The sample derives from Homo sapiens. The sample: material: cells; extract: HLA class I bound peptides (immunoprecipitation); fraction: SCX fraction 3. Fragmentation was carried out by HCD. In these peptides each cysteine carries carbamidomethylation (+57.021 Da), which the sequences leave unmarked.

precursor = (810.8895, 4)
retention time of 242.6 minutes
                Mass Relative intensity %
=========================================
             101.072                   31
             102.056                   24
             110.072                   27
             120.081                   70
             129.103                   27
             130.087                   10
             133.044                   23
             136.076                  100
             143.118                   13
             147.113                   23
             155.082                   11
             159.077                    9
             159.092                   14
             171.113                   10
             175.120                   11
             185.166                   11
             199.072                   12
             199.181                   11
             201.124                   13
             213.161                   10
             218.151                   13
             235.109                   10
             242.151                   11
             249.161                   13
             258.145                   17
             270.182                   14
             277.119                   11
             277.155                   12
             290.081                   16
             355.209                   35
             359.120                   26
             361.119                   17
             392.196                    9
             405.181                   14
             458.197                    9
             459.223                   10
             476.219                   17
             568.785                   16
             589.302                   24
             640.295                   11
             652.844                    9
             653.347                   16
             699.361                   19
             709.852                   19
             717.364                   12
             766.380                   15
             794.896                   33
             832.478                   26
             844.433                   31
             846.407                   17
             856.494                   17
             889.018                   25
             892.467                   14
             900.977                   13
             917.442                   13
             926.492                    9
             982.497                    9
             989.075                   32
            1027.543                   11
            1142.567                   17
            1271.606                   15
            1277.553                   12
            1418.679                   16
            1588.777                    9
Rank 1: SAVM(+15.99)ALQEACEAYLVGLFEDTNLCAIHAK (confident, 99%)
Precursor error: -0.4 ppm
Backbone bonds with an ion: 22 of 28
Source protein: Histone H3.1 (H3C1, P68431)
Organism: Homo sapiens
Residues the ladder does not order: S1-A2, C10-A12, N22-L23, C24-I26
Peak labels: 147.11 = y1, 218.15 = y2, 355.21 = y3, 699.36 = y6, 926.49 = y8, 1027.54 = y9, 1142.57 = y10, 1271.61 = y11, 1418.68 = y12, 766.38 = y13(2+), 1588.78 = y14, 794.90 = y14(2+), 844.43 = y15(2+), 900.98 = y16(2+), 982.50 = y17(2+), 159.08 = b2, 258.15 = b3, 405.18 = b4, 476.22 = b5, 589.30 = b6, 717.36 = b7, 846.41 = b8, 917.44 = b9, 1277.55 = b12, 129.10 = y1-H2O, 130.09 = y1-NH3, 201.12 = y2-NH3, 892.47 = y16-NH3(2+), 143.12 = int AV-CO, 171.11 = int AV, 185.17 = int LV-CO, 213.16 = int LV, 235.11 = int AY, 242.15 = int LQ, 249.16 = int YL-CO, 270.18 = int LVG, 277.12 = int FE, 277.16 = int YL, 290.08 = int CE, 361.12 = int EAC, 101.07 = immonium Q, 102.06 = immonium E, 110.07 = immonium H, 120.08 = immonium F, 133.04 = immonium C(cam), 136.08 = immonium Y